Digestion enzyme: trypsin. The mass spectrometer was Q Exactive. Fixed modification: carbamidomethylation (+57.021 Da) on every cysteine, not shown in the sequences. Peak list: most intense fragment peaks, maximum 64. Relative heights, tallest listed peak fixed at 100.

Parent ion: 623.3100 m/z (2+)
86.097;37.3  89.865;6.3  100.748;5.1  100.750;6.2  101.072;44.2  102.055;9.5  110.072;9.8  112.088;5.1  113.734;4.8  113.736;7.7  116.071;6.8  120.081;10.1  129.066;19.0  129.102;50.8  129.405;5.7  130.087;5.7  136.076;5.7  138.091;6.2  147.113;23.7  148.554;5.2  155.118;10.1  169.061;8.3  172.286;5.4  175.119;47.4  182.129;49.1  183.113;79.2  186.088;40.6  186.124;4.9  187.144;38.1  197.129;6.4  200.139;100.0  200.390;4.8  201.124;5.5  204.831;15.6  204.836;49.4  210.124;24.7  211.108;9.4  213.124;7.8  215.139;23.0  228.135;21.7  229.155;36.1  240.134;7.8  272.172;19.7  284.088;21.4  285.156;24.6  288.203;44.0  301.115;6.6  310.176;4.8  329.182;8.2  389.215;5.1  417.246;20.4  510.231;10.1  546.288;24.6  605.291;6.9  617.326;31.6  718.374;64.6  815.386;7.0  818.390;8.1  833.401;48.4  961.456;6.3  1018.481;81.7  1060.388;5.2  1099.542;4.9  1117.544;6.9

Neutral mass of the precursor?
Subtract 1.00728 from the m/z and multiply the result by 2: 1244.605 Da.

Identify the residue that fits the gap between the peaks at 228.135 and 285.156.
The distance between the peaks is 57.021, which fits the residue mass of glycine (G), 57.021.

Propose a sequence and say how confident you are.
QVGQDTAEELR
Confidence in the match: 99%

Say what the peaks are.
  86.097 imm. L/I
  101.072 a1
  102.055 imm. E
  112.088 imm. R-NH3
  175.119 y1
  186.088 internal-GQ
  200.139 a2
  210.124 b2-H2O
  211.108 b2-NH3
  228.135 b2
  285.156 b3
  288.203 y2
  301.115 internal-GQD
  417.246 y3
  510.231 b5-H2O
  546.288 y4
  617.326 y5
  718.374 y6
  815.386 y7-H2O
  833.401 y7
  961.456 y8
  1018.481 y9
  1099.542 y10-H2O
  1117.544 y10

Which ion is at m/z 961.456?
The signal at m/z 961.456 is annotated y8: the last 8 residues (QDTAEELR), charge 1+.

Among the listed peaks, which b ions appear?
b2 and b3.

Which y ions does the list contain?
y1, y2, y3, y4, y5, y6, y7, y8, y9 and y10.